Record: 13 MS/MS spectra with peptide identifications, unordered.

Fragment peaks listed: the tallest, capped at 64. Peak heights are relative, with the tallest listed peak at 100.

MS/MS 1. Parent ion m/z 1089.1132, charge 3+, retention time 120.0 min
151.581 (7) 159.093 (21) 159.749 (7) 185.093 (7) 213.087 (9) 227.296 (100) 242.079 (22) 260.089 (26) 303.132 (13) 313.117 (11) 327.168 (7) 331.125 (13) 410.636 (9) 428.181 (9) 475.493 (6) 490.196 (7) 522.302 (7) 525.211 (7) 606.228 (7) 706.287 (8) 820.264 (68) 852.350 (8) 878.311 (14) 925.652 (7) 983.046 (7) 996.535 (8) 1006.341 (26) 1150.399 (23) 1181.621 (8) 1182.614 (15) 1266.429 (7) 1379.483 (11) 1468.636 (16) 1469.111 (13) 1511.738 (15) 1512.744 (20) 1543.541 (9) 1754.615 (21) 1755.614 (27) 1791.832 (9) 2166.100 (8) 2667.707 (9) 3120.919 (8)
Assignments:
159.093 → imm(W)
185.093 → internal PS
213.087 → internal PD
242.079 → b3-H2O+
260.089 → b3+
303.132 → a4+
313.117 → b4-H2O+
327.168 → internal PTQ
331.125 → b4+
410.636 → y6++
428.181 → b5+
490.196 → internal PDYN
820.264 → y6+
1006.341 → y7+
1150.399 → y9+
1379.483 → y11+
1511.738 → b14+
1512.744 → b14+ iso1
1754.615 → y14+
1755.614 → y14+ iso1
Assignment: GSDAPTQFTIHGLWPDYNDGSWPSC[Methylthio]C[Methylthio]YR
Est. probability: 0.90
Other contenders: none
Bond coverage: 8 of 27
Order not fixed by the main ion series: G1-D3, T6-W14, P15-Y17, N18-D19, G20-S21, P23-R28

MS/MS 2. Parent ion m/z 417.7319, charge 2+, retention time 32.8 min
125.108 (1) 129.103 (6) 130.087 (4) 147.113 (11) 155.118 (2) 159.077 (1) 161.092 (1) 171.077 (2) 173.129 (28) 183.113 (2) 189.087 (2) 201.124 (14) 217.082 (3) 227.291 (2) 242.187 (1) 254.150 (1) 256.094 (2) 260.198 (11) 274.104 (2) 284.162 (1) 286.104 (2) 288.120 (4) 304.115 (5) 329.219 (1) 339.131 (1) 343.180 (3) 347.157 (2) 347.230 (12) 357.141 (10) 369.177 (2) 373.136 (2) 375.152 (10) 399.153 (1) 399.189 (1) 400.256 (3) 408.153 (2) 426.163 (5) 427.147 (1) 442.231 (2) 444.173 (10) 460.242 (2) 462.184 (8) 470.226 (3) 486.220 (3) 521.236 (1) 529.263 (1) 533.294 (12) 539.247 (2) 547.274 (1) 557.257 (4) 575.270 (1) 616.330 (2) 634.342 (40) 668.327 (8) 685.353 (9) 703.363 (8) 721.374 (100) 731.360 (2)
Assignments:
129.103 → y1-H2O+
130.087 → y1-NH3+
147.113 → y1+
159.077 → internal AS
161.092 → internal ST-CO
171.077 → internal ST-H2O
173.129 → a2+
183.113 → b2-H2O+
189.087 → internal ST
201.124 → b2+
217.082 → internal TD
242.187 → y2-H2O+
256.094 → internal DAS-H2O
260.198 → y2+
274.104 → internal DAS
284.162 → b3-H2O+
286.104 → internal STD-H2O
288.120 → internal TDA
304.115 → internal STD
329.219 → y3-H2O+
347.230 → y3+
375.152 → internal STDA
399.189 → b4-H2O+
400.256 → y4-H2O+
470.226 → b5-H2O+
533.294 → y5+
547.274 → a6+
557.257 → b6-H2O+
575.270 → b6+
616.330 → y6-H2O+
634.342 → y6+
703.363 → y7-H2O+
721.374 → y7+
Assignment: ISTDASIK
Est. probability: 0.98
Other contenders: none
Bond coverage: 6 of 7
Order not fixed by the main ion series: D4-A5

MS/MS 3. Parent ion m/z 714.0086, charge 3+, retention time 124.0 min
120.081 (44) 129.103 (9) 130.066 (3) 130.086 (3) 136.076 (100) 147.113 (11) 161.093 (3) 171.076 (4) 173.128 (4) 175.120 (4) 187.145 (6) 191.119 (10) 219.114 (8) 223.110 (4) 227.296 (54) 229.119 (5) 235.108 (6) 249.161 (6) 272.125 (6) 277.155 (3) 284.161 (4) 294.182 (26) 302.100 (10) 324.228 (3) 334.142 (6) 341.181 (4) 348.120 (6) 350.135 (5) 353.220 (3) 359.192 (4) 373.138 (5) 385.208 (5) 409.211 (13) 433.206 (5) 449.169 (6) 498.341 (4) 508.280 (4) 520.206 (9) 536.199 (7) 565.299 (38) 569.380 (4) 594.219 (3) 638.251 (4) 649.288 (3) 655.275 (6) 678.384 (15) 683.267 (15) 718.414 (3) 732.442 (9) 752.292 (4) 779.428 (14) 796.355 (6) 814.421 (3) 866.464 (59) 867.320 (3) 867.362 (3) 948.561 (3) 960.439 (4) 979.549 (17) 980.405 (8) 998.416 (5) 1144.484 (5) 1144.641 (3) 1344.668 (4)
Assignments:
120.081 → imm(F)
129.103 → y1-H2O+
130.086 → y1-NH3+
136.076 → imm(Y)
147.113 → y1+
191.119 → a2+
219.114 → b2+
229.119 → internal ID
235.108 → internal AY
272.125 → internal GVD
277.155 → y2-NH3+
294.182 → y2+
302.100 → internal ADD
334.142 → b3+
350.135 → internal DAY
359.192 → internal STIG
373.138 → internal ADDA
385.208 → internal IGVD
409.211 → y3+
449.169 → b4+
508.280 → y4+
520.206 → b5+
565.299 → y5+
655.275 → a6+
678.384 → y6+
683.267 → b6+
779.428 → y7+
796.355 → b7+
866.464 → y8+
979.549 → y9+
980.405 → b9-H2O+
998.416 → b9+
1344.668 → y12+
Assignment: FADDAYIDSYISTIGVDFK
Est. probability: 0.99
Other contenders: none
Bond coverage: 16 of 18
Source protein: Ras-related protein RABD1 (RABD1, Q9ZRE2)
Order not fixed by the main ion series: F1-A2, D8-S9

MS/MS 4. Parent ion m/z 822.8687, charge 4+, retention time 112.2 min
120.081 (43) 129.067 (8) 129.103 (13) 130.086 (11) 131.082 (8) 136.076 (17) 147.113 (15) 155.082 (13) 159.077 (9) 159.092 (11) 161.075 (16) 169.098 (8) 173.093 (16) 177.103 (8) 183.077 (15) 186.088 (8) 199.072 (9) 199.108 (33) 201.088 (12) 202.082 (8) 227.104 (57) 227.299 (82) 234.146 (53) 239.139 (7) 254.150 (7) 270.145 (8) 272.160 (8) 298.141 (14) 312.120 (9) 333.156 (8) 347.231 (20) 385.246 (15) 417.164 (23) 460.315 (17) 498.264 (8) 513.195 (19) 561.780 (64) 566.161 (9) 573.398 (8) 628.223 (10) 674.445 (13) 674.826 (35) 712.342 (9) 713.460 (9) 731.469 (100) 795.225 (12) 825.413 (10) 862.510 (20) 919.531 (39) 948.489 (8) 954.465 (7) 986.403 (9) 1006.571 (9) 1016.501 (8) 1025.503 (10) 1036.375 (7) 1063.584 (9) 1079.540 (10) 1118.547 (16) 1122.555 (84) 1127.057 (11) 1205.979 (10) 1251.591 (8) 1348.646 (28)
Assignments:
120.081 → imm(F)
129.103 → y1-H2O+
130.086 → y1-NH3+
131.082 → internal GT-CO
147.113 → y1+
159.077 → internal GT
173.093 → a2+
183.077 → b2-H2O+
186.088 → internal QG
201.088 → b2+
202.082 → internal NS
234.146 → y2+
254.150 → internal GTL-H2O
272.160 → internal GTL
312.120 → b3-H2O+
333.156 → internal QGF
347.231 → y3+
385.246 → internal GTLL
460.315 → y4+
513.195 → b5-H2O+
573.398 → y5+
628.223 → b6-H2O+
674.445 → y6+
713.460 → y7-H2O+
731.469 → y7+
795.225 → b7+
862.510 → y8+
919.531 → y9+
1006.571 → y10+
1036.375 → b9+
1063.584 → y11+
1127.057 → y23++
Assignment: EAENSDC[Methylthio]LQGFQVC[Methylthio]HSLGGGTGSGMGTLLISK
Est. probability: 0.90
Other contenders: none
Bond coverage: 14 of 31
Order not fixed by the main ion series: E1-A2, E3-C7, L8-Q9, G10-T21

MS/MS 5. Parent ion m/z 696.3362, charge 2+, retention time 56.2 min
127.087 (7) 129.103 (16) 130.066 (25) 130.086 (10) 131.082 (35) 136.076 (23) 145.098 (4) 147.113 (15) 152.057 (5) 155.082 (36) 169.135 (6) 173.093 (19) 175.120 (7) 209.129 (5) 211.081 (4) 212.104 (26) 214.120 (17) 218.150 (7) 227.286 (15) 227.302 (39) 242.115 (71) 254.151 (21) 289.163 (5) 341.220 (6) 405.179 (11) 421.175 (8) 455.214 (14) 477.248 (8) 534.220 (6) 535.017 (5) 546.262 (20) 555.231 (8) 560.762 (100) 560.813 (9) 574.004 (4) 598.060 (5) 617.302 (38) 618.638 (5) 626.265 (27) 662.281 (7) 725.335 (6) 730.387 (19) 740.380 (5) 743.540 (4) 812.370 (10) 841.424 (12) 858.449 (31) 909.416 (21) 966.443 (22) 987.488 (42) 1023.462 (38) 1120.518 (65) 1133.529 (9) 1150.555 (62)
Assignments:
129.103 → y1-H2O+
130.086 → y1-NH3+
145.098 → a2+
147.113 → y1+
155.082 → b2-H2O+
173.093 → b2+
212.104 → internal PGG
218.150 → y2+
242.115 → internal GPS
254.151 → b3-H2O+
455.214 → y9++
555.231 → y5+
560.762 → y12++
626.265 → y6+
725.335 → y7+
812.370 → y8+
909.416 → y9+
966.443 → y10+
1023.462 → y11+
1120.518 → y12+
Assignment: ATVPGGPSVAC[Methylthio]STAK
Est. probability: 0.99
Other contenders: none
Bond coverage: 11 of 14
Order not fixed by the main ion series: A1-T2, C11-T13

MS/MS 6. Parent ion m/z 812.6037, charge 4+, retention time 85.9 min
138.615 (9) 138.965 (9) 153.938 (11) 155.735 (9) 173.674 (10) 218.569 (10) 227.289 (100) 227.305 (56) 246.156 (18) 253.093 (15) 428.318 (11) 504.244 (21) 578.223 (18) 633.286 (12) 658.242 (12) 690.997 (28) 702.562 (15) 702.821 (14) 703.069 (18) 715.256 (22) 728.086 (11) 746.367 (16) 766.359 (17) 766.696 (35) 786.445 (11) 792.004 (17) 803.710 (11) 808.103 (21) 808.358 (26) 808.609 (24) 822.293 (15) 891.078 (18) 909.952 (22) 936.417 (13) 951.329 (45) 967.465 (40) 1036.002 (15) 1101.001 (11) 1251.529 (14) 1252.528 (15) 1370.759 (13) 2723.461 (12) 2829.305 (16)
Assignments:
246.156 → y2+
253.093 → internal HD
504.244 → y4+
578.223 → b5+
633.286 → y5+
690.997 → y17+++
715.256 → b12++
746.367 → y6+
766.359 → y19+++
766.696 → y19+++ iso1
808.103 → precursor-H2O++++
808.358 → precursor-NH3++++
808.609 → precursor-NH3++++ iso1
822.293 → b7+
909.952 → y15++
936.417 → y23+++
951.329 → b8+
967.465 → y16++
1036.002 → y17++
1251.529 → b21++
Assignment: [Gln->pyro-Glu]-QDDVHDEEPEHDAFRLPTEEELEEEAR
Est. probability: 0.90
Other contenders: none
Bond coverage: 11 of 26
Order not fixed by the main ion series: Q1-V4, D6-E7, P9-E10, A13-E21, A26-R27

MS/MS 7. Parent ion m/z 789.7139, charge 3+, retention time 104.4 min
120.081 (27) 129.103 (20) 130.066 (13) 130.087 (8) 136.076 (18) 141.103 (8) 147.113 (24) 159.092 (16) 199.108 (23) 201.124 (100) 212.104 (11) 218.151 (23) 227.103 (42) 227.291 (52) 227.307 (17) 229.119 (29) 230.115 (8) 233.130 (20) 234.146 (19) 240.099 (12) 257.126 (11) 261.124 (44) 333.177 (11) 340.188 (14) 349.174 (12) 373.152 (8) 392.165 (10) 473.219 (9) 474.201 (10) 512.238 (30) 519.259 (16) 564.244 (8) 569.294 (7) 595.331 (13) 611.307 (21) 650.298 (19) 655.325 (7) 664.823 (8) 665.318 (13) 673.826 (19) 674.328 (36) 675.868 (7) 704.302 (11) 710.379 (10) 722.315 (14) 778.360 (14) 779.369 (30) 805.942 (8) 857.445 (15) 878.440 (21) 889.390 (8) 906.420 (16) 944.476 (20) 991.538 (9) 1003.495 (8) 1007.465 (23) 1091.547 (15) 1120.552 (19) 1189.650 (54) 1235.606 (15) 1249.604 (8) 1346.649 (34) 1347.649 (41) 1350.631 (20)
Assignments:
129.103 → y1-H2O+
130.087 → y1-NH3+
136.076 → imm(Y)
147.113 → y1+
159.092 → imm(W)
201.124 → y2-NH3+
218.151 → y2+
333.177 → y3+
340.188 → internal PEL
373.152 → internal WDA
519.259 → y4+
564.244 → b5+
569.294 → internal PELTQ
650.298 → y5+
664.823 → y11-H2O++
665.318 → y11-NH3++
673.826 → y11++
704.302 → b7-H2O+
722.315 → b7+
778.360 → y6+
889.390 → y7-NH3+
906.420 → y7+
1003.495 → b10-H2O+
1007.465 → y8+
1120.552 → y9+
1249.604 → y10+
1346.649 → y11+
1347.649 → y11+ iso1
Assignment: GSQQYSALSVPELTQQMWDAK
Est. probability: 0.99
Other contenders: none
Bond coverage: 13 of 20
Order not fixed by the main ion series: G1-Y5, S6-A7, L8-V10

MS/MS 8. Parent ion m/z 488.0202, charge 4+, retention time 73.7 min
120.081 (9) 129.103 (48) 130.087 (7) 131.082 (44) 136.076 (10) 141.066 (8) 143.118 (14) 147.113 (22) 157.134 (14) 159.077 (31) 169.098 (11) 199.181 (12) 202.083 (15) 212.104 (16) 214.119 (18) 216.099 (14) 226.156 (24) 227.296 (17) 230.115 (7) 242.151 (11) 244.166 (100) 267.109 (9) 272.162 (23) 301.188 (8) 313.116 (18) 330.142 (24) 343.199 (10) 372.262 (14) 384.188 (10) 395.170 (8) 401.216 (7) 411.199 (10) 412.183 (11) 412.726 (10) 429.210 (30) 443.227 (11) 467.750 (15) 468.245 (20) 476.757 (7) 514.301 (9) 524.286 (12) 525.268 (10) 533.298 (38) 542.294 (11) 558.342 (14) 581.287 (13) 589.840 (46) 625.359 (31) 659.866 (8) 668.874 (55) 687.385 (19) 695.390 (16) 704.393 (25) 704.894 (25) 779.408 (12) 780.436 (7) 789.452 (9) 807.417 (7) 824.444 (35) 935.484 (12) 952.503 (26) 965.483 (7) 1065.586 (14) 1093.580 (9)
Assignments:
129.103 → y1-H2O+
130.087 → y1-NH3+
131.082 → internal SA-CO
141.066 → internal SA-H2O
147.113 → y1+
159.077 → internal SA
202.083 → internal NS
212.104 → internal ASA-H2O
214.119 → b2+
216.099 → internal SAG
226.156 → y2-H2O+
230.115 → internal ASA
242.151 → internal IQ
244.166 → y2+
267.109 → internal HE
272.162 → internal IAS
330.142 → internal NSAG
343.199 → internal IASA
372.262 → y3+
395.170 → internal QHE
401.216 → a5+
411.199 → b5-H2O+
412.183 → b5-NH3+
412.726 → y6++
429.210 → b5+
467.750 → y7-H2O++
468.245 → y7-NH3++
476.757 → y7++
514.301 → a6+
524.286 → b6-H2O+
525.268 → b6-NH3+
533.298 → y8++
542.294 → b6+
558.342 → y4+
581.287 → internal HEWK
589.840 → y9++
625.359 → y10++
659.866 → y11-H2O++
668.874 → y11++
687.385 → y5+
695.390 → y12-H2O++
704.393 → y12++
704.894 → y12++ iso1
780.436 → y14-H2O++
789.452 → y14++
807.417 → y6-NH3+
824.444 → y6+
935.484 → y7-NH3+
952.503 → y7+
1065.586 → y8+
Assignment: VNSAGIASALIQHEWKPK
Est. probability: 0.99
Other contenders: none
Bond coverage: 15 of 17
Order not fixed by the main ion series: V1-N2, S3-A4

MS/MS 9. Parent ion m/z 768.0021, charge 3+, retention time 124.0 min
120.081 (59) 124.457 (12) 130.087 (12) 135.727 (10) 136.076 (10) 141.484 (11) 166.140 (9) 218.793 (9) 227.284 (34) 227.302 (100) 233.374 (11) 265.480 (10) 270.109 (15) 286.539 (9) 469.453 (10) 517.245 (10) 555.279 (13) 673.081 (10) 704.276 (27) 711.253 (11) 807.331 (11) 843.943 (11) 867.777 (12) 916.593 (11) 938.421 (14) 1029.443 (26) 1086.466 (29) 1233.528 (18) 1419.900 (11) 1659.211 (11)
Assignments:
120.081 → imm(F)
130.087 → y1-NH3+
136.076 → imm(Y)
270.109 → internal GPD
555.279 → y5+
704.276 → y6+
807.331 → b8-H2O+
938.421 → b9+
1029.443 → y9+
1086.466 → y10+
1233.528 → y11+
Assignment: FGGDTPYSIMFGPDIC[Methylthio]GYSTK
Est. probability: 0.90
Other contenders: none
Bond coverage: 6 of 20
Order not fixed by the main ion series: F1-I9, P13-I15, G17-K21

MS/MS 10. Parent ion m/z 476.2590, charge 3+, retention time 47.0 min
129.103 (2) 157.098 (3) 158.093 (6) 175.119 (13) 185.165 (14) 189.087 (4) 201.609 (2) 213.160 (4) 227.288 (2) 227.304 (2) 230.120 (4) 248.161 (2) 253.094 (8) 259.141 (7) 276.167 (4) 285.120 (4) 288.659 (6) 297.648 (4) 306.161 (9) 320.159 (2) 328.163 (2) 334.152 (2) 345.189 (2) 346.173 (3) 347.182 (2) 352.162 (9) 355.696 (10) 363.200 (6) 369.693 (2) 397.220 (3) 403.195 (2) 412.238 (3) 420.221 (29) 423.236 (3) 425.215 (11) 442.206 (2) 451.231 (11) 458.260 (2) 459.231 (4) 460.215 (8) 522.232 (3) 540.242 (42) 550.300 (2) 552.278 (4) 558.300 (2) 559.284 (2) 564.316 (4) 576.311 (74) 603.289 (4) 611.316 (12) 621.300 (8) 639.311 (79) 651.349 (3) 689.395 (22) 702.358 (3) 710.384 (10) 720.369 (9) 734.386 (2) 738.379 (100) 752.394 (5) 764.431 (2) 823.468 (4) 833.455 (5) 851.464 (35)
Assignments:
129.103 → internal VG-CO
157.098 → internal VG
158.093 → y1-NH3+
175.119 → y1+
185.165 → internal VL-CO
189.087 → b2+
201.609 → y4-H2O++
213.160 → internal VL
230.120 → y5-H2O++
253.094 → internal HD
259.141 → y2-NH3+
276.167 → y2+
288.659 → y6++
320.159 → b6++
345.189 → y3-H2O+
346.173 → y3-NH3+
352.162 → internal VHD
363.200 → y3+
369.693 → b7++
397.220 → a4+
403.195 → y4-NH3+
420.221 → y4+
425.215 → b4+
451.231 → internal VHDV
459.231 → y5-H2O+
460.215 → y5-NH3+
522.232 → b5-H2O+
540.242 → b5+
558.300 → y6-H2O+
559.284 → y6-NH3+
576.311 → y6+
611.316 → a6+
621.300 → b6-H2O+
639.311 → b6+
689.395 → y7+
710.384 → a7+
720.369 → b7-H2O+
738.379 → b7+
823.468 → a8+
833.455 → b8-H2O+
851.464 → b8+
Assignment: STVHDVVLVGGSTR
Est. probability: 0.99
Other contenders: none
Bond coverage: 10 of 13
Order not fixed by the main ion series: S1-T2, V3-H4, V9-G10

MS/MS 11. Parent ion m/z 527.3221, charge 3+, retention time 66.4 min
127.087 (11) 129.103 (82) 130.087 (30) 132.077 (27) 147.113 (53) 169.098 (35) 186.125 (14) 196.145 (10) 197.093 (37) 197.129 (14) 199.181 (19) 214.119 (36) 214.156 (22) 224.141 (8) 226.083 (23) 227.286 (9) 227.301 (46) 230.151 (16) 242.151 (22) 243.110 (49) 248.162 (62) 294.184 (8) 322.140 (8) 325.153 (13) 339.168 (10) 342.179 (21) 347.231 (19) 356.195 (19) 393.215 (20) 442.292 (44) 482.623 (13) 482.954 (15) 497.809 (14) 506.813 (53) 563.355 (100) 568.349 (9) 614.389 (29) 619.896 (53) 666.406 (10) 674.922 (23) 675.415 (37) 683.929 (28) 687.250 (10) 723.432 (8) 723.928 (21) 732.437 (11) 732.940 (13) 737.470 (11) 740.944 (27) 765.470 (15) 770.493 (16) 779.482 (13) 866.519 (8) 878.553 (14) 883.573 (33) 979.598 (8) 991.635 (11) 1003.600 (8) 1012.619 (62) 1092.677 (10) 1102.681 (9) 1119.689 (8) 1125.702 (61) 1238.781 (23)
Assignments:
129.103 → y1-H2O+
130.087 → y1-NH3+
147.113 → y1+
186.125 → a2+
197.093 → b2-NH3+
214.119 → b2+
214.156 → internal QL-CO
230.151 → y2-H2O+
242.151 → internal QL
243.110 → internal NQ
248.162 → y2+
325.153 → b3-NH3+
342.179 → b3+
347.231 → y3+
356.195 → internal NQL
442.292 → y8++
497.809 → y9-H2O++
506.813 → y9++
563.355 → y10++
568.349 → b5+
614.389 → y6+
619.896 → y11++
674.922 → y12-H2O++
675.415 → y12-NH3++
683.929 → y12++
732.437 → y13-NH3++
732.940 → y13-NH3++ iso1
740.944 → y13++
770.493 → y7+
883.573 → y8+
1012.619 → y9+
1125.702 → y10+
1238.781 → y11+
Assignment: VNQLIEIRPGIVTK
Est. probability: 0.99
Other contenders: none
Bond coverage: 11 of 13
Order not fixed by the main ion series: P9-I11

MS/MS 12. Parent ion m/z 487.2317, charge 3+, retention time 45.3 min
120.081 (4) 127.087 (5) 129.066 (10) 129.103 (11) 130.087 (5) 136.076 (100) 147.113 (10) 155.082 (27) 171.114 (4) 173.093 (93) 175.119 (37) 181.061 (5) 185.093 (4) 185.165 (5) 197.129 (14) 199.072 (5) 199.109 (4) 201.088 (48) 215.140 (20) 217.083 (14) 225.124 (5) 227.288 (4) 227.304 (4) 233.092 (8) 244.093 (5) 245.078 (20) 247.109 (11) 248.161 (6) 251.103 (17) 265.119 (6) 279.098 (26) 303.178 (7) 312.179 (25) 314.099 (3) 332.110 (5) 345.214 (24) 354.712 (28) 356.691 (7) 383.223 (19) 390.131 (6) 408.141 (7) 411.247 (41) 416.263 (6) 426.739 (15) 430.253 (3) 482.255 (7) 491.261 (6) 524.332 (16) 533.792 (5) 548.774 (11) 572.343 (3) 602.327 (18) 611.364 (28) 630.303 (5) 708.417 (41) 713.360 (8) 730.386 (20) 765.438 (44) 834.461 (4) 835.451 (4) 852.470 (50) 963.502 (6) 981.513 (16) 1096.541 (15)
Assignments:
127.087 → internal GP-CO
136.076 → imm(Y)
155.082 → internal GP
173.093 → a2+
175.119 → y1+
185.093 → internal PS
199.072 → internal ES-H2O
201.088 → b2+
217.083 → internal ES
245.078 → internal DE
251.103 → internal YD-CO
279.098 → internal YD
312.179 → y2+
314.099 → internal DES-H2O
332.110 → internal DES
354.712 → y6++
383.223 → y7++
390.131 → internal EYD-H2O
408.141 → internal EYD
411.247 → y3+
426.739 → y8++
482.255 → y9-H2O++
491.261 → y9++
524.332 → y4+
548.774 → y10++
611.364 → y5+
630.303 → y11++
708.417 → y6+
765.438 → y7+
834.461 → y8-H2O+
835.451 → y8-NH3+
852.470 → y8+
963.502 → y9-H2O+
981.513 → y9+
1096.541 → y10+
Assignment: AEYDESGPSIVHR
Est. probability: 0.99
Other contenders: none
Bond coverage: 11 of 12
Order not fixed by the main ion series: A1-E2

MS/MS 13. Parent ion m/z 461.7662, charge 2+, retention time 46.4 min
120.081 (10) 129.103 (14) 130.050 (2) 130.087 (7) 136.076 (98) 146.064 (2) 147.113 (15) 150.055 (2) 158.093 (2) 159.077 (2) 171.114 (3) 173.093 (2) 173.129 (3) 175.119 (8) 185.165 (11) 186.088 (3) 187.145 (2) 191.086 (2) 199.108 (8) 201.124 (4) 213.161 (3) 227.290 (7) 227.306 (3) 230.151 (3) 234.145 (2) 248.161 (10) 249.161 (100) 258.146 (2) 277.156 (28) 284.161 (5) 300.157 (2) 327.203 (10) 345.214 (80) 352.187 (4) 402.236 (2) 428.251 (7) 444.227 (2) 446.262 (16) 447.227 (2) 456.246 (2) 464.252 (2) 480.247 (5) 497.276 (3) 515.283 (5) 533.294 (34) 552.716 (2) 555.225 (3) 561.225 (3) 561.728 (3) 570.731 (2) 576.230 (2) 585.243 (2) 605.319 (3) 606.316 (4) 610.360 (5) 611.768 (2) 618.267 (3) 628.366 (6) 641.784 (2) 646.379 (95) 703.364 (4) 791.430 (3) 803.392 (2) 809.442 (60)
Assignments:
129.103 → y1-H2O+
130.087 → y1-NH3+
136.076 → imm(Y)
147.113 → y1+
171.114 → internal TP-CO
173.129 → internal LS-CO
199.108 → internal TP
201.124 → internal LS
230.151 → y2-H2O+
248.161 → y2+
249.161 → a2+
258.146 → y5-H2O++
277.156 → b2+
300.157 → internal TPT
327.203 → y3-H2O+
345.214 → y3+
428.251 → y4-H2O+
446.262 → y4+
515.283 → y5-H2O+
533.294 → y5+
628.366 → y6-H2O+
646.379 → y6+
791.430 → y7-H2O+
809.442 → y7+
Assignment: IYLSTPTK
Est. probability: 0.99
Other contenders: none
Bond coverage: 7 of 7
Source protein: glucose-6-phosphate 1-epimerase (At5g57330, A0A178UC08)
Order not fixed by the main ion series: none

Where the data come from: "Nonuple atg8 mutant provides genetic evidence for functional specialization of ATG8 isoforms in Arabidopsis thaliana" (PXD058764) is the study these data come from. The sample under study is from Arabidopsis thaliana. The study tests whether the nine ATG8 isoforms of Arabidopsis thaliana have specialised functions, using a nonuple atg8 mutant complemented with single isoforms. Proximity labelling proteomics (TurboID fused to ATG8A or ATG8H, with TurboID alone as control) in seedlings under nitrogen starvation or control medium identifies isoform-specific interactors. The sample: strain: Col-0; material: seedlings, 7-day-old; extract: streptavidin pull-down of biotinylated proteins, on-bead trypsin digest. The enzyme used for digestion was trypsin. Fragment spectra were generated by HCD and measured on Orbitrap Exploris 480.